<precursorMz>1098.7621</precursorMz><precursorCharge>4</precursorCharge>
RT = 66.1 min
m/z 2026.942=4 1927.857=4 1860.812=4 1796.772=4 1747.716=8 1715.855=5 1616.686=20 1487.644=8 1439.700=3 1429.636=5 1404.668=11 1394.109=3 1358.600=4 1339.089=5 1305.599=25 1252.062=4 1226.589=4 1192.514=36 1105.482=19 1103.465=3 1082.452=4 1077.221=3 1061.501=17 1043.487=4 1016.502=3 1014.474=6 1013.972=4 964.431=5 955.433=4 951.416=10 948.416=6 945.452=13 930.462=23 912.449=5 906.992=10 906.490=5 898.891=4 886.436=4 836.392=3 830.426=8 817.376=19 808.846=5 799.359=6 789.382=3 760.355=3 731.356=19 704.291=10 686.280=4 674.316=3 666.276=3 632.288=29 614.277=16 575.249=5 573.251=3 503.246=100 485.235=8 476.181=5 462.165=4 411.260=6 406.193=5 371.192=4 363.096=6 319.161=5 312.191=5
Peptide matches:
  GIEASDMLLMPDSNTAHIDPFYEEPTLVLSC[Carbamidomethyl]DVVEPSDGK	0.90
Modifications: carbamidomethylation on C31
Elemental formula: C190H295N45O68S3
Monoisotopic mass: 4391.0171 Da
Share of listed intensity explained: 73%
Bonds covered: 18 of 39
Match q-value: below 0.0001
Taxon: Cupriavidus necator
Measured neutral mass: 4391.019 Da
Residues the ladder does not order: G1-A4, S5-D6, P11-E24, P25-L27, D38-K40
Peak labels:
312.191 → internal PTL
319.161 → y3
363.096 → internal SC[Carbamidomethyl]D
371.192 → b4
406.193 → y4
411.260 → internal PTLV
462.165 → internal SC[Carbamidomethyl]DV
476.181 → internal LSC[Carbamidomethyl]D
485.235 → y5-H2O
503.246 → y5
573.251 → b6
614.277 → y6-H2O
632.288 → y6
666.276 → internal PFYEE
686.280 → b7-H2O
704.291 → b7
731.356 → y7
789.382 → a8
799.359 → b8-H2O
817.376 → b8
830.426 → y8
912.449 → b9-H2O
930.462 → b9
945.452 → y9
1043.487 → b10-H2O
1061.501 → b10
1105.482 → y10
1192.514 → y11
1305.599 → y12
1339.089 → b24^2
1404.668 → y13
1429.636 → b26-NH3^2
1715.855 → y16

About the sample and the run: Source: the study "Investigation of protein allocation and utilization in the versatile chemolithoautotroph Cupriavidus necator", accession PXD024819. The sample originates from Cupriavidus necator H16. Sample conditions: strain: H16 (DSM 428); genome: GCA_000009285.2; material: whole cells; setting: chemostat steady state; medium: minimal medium, ammonium limitation (fructose carbon source); dilution rate: 0.20 per hour. The protease here was trypsin. Instrument: Q Exactive HF; fragmentation: HCD.